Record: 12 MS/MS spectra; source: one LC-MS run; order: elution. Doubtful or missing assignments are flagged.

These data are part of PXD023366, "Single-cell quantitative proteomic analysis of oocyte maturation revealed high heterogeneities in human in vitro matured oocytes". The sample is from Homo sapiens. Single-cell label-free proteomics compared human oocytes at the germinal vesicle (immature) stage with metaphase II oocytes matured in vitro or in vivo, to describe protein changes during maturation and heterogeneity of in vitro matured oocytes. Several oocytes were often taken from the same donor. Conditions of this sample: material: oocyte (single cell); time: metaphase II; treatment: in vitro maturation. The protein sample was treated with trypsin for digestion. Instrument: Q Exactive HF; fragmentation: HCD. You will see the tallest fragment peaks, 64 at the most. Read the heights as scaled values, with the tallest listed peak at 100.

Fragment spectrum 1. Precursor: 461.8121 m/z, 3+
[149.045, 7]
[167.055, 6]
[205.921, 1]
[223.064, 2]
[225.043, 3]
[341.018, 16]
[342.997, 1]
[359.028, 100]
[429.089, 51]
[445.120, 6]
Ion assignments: none
Match: no confident match

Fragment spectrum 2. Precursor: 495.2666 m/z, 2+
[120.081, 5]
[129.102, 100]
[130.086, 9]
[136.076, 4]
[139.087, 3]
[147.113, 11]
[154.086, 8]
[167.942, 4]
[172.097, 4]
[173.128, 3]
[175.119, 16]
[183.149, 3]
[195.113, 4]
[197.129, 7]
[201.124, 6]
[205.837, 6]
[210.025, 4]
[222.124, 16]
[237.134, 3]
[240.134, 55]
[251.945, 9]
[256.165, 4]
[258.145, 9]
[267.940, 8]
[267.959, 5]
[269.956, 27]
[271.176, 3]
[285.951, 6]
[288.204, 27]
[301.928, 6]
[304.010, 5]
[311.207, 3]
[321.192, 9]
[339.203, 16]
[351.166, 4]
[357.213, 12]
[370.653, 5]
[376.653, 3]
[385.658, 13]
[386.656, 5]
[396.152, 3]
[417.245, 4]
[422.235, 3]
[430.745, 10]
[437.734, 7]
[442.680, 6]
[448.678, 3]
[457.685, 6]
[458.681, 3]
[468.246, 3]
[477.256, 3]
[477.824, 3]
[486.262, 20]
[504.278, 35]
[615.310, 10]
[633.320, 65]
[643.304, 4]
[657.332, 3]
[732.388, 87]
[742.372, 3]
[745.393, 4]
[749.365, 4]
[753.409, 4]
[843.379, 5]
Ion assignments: 175.12 = y1 +R; 288.20 = y2 +L; 417.25 = y3 +E; 504.28 = y4 +S; 633.32 = y5 +E; 732.39 = y6 +V; 430.75 = y7(2+) +K; 258.15 = b2 +EK; 357.21 = b3 +V; 271.18 = y2-NH3; 615.31 = y5-H2O; 422.24 = y7-NH3(2+); 240.13 = b2-H2O; 339.20 = b3-H2O; 468.25 = b4-H2O
Match: EKVESELR (prob. 0.99)
Intensity explained: 48%
Protein: 14-3-3 protein theta (YWHAQ, P27348)
Residues: 84-91
Organism: Homo sapiens

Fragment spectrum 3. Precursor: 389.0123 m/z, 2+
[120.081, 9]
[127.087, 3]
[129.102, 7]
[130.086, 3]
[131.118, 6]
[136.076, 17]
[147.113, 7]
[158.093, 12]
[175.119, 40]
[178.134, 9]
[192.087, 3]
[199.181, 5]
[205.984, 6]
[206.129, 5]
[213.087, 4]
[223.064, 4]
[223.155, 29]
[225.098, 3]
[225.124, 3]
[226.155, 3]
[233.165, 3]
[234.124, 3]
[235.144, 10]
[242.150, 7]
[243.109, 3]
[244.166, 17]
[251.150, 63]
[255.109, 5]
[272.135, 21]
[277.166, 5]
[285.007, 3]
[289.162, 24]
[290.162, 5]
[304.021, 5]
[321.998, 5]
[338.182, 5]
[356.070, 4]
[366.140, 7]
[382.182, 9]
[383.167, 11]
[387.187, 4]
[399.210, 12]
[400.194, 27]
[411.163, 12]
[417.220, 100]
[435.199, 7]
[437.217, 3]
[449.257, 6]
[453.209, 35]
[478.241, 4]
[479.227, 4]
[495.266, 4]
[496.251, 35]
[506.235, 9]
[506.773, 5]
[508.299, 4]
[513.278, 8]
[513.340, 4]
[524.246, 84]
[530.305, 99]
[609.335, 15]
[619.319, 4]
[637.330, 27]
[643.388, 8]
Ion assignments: none
Match: no reliable match

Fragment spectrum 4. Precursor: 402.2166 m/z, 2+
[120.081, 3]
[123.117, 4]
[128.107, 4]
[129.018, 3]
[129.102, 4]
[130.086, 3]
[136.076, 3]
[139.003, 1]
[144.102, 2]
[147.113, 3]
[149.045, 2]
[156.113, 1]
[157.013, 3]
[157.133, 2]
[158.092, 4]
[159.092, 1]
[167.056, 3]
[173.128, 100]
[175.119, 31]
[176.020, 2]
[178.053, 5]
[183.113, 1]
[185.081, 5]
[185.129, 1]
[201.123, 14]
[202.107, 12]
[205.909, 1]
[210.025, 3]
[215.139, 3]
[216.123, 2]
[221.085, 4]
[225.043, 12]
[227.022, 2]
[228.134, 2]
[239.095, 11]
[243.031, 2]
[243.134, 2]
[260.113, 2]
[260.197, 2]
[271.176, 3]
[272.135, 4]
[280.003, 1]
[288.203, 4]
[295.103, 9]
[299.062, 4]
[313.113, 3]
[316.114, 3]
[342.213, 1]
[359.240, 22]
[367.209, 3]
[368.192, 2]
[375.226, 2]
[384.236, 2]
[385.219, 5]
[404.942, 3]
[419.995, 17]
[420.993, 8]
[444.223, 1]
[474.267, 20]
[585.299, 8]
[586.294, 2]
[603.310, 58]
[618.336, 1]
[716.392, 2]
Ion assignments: 175.12 = y1 +R; 288.20 = y2 +L; 359.24 = y3 +A; 474.27 = y4 +D; 603.31 = y5 +E; 716.39 = y6 +L; 201.12 = b2 +SL; 158.09 = y1-NH3; 271.18 = y2-NH3; 342.21 = y3-NH3; 585.30 = y5-H2O; 183.11 = b2-H2O; 173.13 = a2; 157.13 = internal AL-CO; 185.13 = internal AL; 215.14 = internal LE-CO; 243.13 = internal LE; 316.11 = internal EDA
Match: SLEDALR (prob. 0.98)
Intensity explained: 62%
Protein: MICOS complex subunit MIC60 (IMMT, Q16891)
Residues: 223-229
Organism: Homo sapiens

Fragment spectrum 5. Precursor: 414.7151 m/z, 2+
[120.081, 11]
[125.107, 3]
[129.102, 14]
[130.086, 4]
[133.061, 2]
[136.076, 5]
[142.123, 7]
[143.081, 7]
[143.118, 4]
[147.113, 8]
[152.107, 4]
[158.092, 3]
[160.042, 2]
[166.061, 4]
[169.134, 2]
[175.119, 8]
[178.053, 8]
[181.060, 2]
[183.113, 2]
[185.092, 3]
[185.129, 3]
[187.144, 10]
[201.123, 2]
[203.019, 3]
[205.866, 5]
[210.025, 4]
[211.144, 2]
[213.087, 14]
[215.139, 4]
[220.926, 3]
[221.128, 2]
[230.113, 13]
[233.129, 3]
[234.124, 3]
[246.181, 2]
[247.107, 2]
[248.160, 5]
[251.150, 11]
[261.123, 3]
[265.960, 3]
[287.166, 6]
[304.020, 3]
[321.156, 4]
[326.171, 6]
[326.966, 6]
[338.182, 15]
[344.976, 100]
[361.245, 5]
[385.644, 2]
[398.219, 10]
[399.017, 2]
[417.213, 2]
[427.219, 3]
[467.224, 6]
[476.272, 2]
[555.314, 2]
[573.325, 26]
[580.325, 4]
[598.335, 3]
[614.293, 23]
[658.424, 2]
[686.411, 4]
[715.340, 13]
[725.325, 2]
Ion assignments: 147.11 = y1 +K; 248.16 = y2 +T; 715.34 = y6; 201.12 = b2 +LS; 467.22 = b4 +EH; 129.10 = y1-H2O; 130.09 = y1-NH3; 183.11 = b2-H2O
Match: LSEHNTK (prob. 0.65)
Likely also present: AALPDLTK, 2+, precursor 414.75. Ions: 143.08 = b2; 361.25 = y3; 476.27 = y4; 573.33 = y5; 686.41 = y6

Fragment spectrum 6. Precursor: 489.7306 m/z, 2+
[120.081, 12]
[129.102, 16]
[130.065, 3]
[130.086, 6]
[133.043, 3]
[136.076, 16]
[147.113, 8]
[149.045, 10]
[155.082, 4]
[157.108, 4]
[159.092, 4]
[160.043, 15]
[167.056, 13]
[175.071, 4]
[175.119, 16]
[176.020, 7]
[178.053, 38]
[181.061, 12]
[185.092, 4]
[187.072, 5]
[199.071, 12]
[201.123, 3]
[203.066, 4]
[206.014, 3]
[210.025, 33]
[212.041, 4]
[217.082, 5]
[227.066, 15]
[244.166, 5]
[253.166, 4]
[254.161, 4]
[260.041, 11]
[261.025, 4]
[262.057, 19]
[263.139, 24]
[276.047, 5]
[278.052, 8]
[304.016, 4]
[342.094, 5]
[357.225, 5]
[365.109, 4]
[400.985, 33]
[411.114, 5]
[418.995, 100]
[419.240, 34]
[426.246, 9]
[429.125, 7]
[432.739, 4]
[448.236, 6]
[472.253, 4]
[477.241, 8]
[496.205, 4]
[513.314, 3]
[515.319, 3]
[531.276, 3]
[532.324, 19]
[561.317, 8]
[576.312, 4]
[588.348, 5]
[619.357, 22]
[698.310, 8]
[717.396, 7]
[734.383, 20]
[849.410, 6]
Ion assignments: 147.11 = y1 +K; 244.17 = y2 +P; 734.38 = y6; 849.41 = y7 +D; 129.10 = y1-H2O; 130.09 = y1-NH3; 227.07 = b2-H2O; 217.08 = a2
Match: EDQKM[+15.9949]SPK (prob. 0.65)

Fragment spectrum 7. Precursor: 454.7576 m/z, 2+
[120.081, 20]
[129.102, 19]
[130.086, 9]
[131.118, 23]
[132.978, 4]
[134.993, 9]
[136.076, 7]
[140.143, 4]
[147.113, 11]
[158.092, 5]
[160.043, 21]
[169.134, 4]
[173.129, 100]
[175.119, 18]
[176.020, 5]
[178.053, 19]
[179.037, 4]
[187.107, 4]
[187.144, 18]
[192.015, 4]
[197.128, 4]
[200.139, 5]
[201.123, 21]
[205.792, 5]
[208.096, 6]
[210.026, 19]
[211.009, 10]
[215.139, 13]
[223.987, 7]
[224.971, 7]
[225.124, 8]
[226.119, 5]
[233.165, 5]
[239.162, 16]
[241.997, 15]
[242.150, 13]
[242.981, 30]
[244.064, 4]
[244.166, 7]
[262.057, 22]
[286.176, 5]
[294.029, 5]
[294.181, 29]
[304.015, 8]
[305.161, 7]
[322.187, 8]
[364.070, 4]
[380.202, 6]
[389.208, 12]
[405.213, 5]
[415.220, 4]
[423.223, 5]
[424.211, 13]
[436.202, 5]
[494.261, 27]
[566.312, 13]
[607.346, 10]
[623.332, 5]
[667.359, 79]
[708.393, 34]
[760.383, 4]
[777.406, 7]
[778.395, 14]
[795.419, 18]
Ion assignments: 147.11 = y1 +K; 294.18 = y2 +F; 423.22 = y3 +E; 494.26 = y4 +A; 607.35 = y5 +I; 708.39 = y6 +T; 201.12 = b2 +SL; 129.10 = y1-H2O; 130.09 = y1-NH3; 405.21 = y3-H2O; 173.13 = a2; 286.18 = internal TIA; 415.22 = internal TIAE; 120.08 = imm(F)
Match: SLTIAEFK (prob. 0.95)
Intensity explained: 35%
Protein: Tubulin-folding cofactor B (TBCB, Q99426)
Residues: 31-38
Organism: Homo sapiens

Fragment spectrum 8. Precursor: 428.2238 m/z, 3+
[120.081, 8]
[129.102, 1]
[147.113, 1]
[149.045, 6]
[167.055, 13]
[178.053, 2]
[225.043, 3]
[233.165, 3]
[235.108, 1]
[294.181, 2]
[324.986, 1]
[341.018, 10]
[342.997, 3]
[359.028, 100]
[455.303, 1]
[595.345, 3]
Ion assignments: none
Match: unidentified

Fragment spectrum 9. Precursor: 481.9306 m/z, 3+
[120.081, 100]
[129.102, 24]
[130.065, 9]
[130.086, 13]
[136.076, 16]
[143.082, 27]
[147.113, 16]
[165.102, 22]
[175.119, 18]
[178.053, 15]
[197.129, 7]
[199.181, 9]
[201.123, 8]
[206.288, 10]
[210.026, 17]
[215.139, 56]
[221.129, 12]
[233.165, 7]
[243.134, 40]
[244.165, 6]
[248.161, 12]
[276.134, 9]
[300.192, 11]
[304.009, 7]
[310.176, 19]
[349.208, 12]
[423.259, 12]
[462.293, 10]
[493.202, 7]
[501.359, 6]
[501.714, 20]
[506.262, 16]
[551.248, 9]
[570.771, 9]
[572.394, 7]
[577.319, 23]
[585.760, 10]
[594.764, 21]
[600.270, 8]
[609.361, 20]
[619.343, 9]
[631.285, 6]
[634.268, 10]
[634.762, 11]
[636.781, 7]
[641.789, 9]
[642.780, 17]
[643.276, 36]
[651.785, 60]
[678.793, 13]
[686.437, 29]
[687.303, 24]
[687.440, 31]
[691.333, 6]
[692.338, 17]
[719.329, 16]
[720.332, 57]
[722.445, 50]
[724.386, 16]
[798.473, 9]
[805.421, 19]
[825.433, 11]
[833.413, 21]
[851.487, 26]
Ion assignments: 147.11 = y1 +K; 248.16 = y2 +T; 349.21 = y3 +T; 462.29 = y4 +L; 577.32 = y5 +D; 724.39 = y6 +F; 825.43 = y7 +T; 506.26 = b4; 619.34 = b5 +I; 310.18 = b5(2+); 129.10 = y1-H2O; 130.09 = y1-NH3; 120.08 = imm(F)
Match: KTEFITFDLTTK (prob. 0.99)
Intensity explained: 24%
Protein: F-box/WD repeat-containing protein 12 (FBXW12, Q6X9E4)
Residues: 308-319
Organism: Homo sapiens
Likely also present: LELSVLYK, 2+, precursor 482.79. Ions: 243.13 = b2; 423.26 = y3; 609.36 = y5; 722.45 = y6; 851.49 = y7

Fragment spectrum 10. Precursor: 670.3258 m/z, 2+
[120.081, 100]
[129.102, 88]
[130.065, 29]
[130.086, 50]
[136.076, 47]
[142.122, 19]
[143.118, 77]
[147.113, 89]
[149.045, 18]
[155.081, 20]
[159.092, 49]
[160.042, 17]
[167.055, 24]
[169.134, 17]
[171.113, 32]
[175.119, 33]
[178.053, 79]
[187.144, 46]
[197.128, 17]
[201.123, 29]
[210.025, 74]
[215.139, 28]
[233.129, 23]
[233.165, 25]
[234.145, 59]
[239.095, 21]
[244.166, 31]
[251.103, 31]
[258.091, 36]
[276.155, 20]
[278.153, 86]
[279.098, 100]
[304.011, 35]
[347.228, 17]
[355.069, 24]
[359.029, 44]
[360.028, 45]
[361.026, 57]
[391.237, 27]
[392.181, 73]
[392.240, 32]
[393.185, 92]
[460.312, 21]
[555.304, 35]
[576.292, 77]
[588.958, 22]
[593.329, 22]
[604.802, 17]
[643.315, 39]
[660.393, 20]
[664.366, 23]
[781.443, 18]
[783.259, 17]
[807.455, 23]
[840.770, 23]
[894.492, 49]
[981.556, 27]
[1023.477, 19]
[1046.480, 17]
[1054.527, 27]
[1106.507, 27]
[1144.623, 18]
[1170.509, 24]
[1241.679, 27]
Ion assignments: 147.11 = y1 +K; 234.15 = y2 +S; 347.23 = y3 +I; 460.31 = y4 +L; 660.39 = y6 +AE; 807.46 = y7 +F; 894.49 = y8 +S; 1054.53 = y9 +C[+57.0215]; 576.29 = y10(2+) +P; 604.80 = y11(2+) +G; 1106.51 = b10; 129.10 = y1-H2O; 130.09 = y1-NH3; 120.08 = imm(F)
Match: MGPC[+57.0215]SFAELISK (prob. 0.99)
Intensity explained: 27%
Protein: NACHT, LRR and PYD domains-containing protein 7 (NLRP7, Q8WX94)
Residues: 218-229
Organism: Homo sapiens

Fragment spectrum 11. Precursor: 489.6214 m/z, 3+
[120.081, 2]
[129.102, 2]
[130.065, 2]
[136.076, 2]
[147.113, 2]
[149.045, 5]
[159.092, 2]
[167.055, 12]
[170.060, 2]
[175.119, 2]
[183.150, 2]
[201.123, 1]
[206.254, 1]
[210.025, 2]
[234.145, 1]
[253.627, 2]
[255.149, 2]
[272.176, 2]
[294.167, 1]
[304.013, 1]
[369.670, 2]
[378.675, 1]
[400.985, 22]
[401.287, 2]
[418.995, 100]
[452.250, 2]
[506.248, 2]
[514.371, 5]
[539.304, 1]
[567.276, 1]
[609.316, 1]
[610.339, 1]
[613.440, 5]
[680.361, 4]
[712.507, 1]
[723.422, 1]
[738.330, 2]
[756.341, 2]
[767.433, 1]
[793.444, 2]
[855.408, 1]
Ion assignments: 175.12 = y1 +R; 539.30 = y4 +HLN; 610.34 = y5 +A; 723.42 = y6 +L; 183.15 = a2; 136.08 = imm(Y)
Match: LPGITYVLAHLNR (prob. 0.90)
Intensity explained: 4%
Protein: Protein DOP1A (DOP1A, Q5JWR5)
Residues: 197-209
Organism: Homo sapiens
Likely also present: WLLDFASK, 2+, precursor 490.27. Ions: 147.11 = y1; 234.15 = y2; 452.25 = y4; 567.28 = y5; 680.36 = y6; 793.44 = y7

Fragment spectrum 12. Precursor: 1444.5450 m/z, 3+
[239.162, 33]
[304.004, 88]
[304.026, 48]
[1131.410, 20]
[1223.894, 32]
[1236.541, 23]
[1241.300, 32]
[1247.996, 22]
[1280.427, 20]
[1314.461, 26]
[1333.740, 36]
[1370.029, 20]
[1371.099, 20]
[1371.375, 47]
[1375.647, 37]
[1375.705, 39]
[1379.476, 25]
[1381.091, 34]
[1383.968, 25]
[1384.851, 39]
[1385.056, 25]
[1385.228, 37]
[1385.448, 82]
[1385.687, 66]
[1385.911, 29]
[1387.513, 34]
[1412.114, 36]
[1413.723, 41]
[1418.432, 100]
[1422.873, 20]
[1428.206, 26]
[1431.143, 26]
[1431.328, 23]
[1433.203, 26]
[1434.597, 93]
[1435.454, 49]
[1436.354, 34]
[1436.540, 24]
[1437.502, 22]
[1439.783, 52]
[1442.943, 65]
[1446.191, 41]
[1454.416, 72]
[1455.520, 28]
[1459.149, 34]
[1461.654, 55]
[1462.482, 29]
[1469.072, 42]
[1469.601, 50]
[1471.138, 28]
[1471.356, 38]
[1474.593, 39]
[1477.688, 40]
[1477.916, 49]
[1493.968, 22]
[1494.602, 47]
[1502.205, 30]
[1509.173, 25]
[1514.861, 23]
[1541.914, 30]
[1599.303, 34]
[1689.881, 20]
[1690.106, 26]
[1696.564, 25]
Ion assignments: none
Match: no reliable match